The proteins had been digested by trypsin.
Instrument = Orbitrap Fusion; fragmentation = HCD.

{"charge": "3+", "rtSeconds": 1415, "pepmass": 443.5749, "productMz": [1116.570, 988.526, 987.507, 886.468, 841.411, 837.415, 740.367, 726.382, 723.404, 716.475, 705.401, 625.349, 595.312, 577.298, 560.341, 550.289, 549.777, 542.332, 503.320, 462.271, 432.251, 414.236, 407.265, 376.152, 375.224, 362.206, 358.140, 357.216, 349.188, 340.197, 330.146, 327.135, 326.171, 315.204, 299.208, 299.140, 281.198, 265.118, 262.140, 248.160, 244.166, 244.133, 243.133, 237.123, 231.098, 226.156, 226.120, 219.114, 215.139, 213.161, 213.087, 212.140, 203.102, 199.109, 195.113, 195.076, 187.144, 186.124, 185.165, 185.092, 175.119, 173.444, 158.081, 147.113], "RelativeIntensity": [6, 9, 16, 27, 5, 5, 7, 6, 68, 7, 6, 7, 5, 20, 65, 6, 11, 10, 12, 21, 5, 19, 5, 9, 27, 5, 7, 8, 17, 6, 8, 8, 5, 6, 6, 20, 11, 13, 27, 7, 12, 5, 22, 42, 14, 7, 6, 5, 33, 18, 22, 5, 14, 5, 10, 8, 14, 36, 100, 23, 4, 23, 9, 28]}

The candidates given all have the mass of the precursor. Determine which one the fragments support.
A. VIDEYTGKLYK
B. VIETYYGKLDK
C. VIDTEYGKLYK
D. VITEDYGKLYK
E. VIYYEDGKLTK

The peptide is VIETYYGKLDK (B).

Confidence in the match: 99%
Assigned peaks: {"y(1)": 147.113, "a(2)": 185.165, "internal GK": 186.124, "internal ET-CO": 203.102, "internal ET-H2O": 213.087, "b(2)": 213.161, "internal IE-CO": 215.139, "internal ET": 231.098, "internal TY-CO": 237.123, "internal IE": 243.133, "y(2)-H2O": 244.133, "y(2)": 262.140, "internal TY": 265.118, "internal YY-CO": 299.140, "internal GKL": 299.208, "internal YY": 327.135, "internal YGK": 349.188, "y(3)-H2O": 357.216, "y(6)^2+": 362.206, "y(3)": 375.224, "internal GKLD": 414.236, "internal YGKL": 462.271, "y(4)": 503.320, "y(5)-H2O": 542.332, "y(9)-H2O^2+": 549.777, "y(5)": 560.341, "y(6)-H2O": 705.401, "y(6)": 723.404, "y(7)": 886.468, "y(8)": 987.507, "y(9)": 1116.570}